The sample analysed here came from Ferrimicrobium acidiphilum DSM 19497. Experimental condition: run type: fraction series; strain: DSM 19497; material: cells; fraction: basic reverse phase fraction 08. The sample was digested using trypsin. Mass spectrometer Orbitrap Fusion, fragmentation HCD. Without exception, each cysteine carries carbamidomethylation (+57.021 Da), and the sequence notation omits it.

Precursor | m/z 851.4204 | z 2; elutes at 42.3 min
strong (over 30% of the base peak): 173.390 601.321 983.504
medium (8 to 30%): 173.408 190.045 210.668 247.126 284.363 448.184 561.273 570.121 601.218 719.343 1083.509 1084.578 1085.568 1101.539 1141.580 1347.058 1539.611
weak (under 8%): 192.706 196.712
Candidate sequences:
1) GDFQIGTPEGVPLGSDI | probable, 90%
Mods: none
Elemental formula: C75H116N18O27
Explained intensity: 50%
Taxon: Ferrimicrobium acidiphilum
Measured neutral mass: 1700.826 Da
Cleavage: one end was not made by the enzyme
Fragment assignments: 247.126 [y2], 448.184 [b4], 561.273 [b5], 601.321 [y6], 719.343 [b7], 983.504 [y10], 1083.509 [b11-H2O], 1101.539 [b11], 1141.580 [y12]